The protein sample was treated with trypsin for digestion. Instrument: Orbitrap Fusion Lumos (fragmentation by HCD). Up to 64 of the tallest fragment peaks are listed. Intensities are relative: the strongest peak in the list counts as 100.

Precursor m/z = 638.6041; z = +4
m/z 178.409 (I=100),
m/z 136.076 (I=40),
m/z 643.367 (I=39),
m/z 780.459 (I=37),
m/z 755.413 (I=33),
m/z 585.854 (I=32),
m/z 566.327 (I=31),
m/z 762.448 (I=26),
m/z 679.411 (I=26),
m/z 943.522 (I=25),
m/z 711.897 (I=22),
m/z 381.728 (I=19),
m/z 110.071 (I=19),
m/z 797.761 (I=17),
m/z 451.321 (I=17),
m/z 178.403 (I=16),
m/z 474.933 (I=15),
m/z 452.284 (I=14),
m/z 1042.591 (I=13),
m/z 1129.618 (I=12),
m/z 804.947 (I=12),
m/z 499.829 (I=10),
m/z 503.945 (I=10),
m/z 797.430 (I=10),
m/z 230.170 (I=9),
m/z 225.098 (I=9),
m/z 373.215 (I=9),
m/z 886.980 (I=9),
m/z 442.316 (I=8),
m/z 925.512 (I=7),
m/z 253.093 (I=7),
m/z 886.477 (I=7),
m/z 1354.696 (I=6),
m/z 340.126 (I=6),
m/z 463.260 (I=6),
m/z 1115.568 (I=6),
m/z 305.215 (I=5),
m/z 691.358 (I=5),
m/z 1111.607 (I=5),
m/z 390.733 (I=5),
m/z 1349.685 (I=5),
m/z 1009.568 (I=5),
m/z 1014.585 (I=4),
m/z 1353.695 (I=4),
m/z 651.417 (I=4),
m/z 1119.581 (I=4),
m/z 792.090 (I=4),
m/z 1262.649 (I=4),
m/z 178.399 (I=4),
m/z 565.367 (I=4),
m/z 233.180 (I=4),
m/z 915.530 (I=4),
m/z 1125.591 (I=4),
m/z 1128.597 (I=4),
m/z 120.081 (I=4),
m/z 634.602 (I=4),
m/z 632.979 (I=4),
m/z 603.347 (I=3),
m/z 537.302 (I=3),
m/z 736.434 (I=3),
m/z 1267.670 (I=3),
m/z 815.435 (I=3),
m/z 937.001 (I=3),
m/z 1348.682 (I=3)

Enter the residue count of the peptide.
14 residues in total.

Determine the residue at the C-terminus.
K, lysine.

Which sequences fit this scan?
[TMTpro]-FNLTYVSHDGDDK[TMTpro]K[TMTpro] (99%)

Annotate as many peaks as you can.
imm H (110.071), imm F (120.081), imm Y (136.076), internal-SH (225.098), internal-HD (253.093), intact tag (305.215), internal-SHD (340.126), y2 2+ (442.316), y1 (451.321), b1 (452.284), y7 3+ (474.933), y3 2+ (499.829), y8 3+ (503.945), b2 (566.327), y5 2+ (585.854), y6 2+ (643.367), a3 (651.417), b3 (679.411), b9 2+ (691.358), y7 2+ (711.897), y8 2+ (755.413), b4-H2O (762.448), b4 (780.459), y9 2+ (804.947), y10 2+ (886.477), y10 2+ M+1 (886.980), a5 (915.530), b5-H2O (925.512), y11 2+ (937.001), b5 (943.522), b6 (1042.591), b7-H2O (1111.607), b7 (1129.618)

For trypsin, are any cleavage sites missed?
1, C-terminal to K13.

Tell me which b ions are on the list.
b1, b2, b3, b4, b5, b6, b7 and b9.

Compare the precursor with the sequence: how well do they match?
The error is -1.1 ppm, given a calculated m/z of 638.6048.

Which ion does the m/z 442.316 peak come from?
You are looking at y2 2+ at m/z 442.316, which corresponds to the last 2 residues (KK), charge 2+.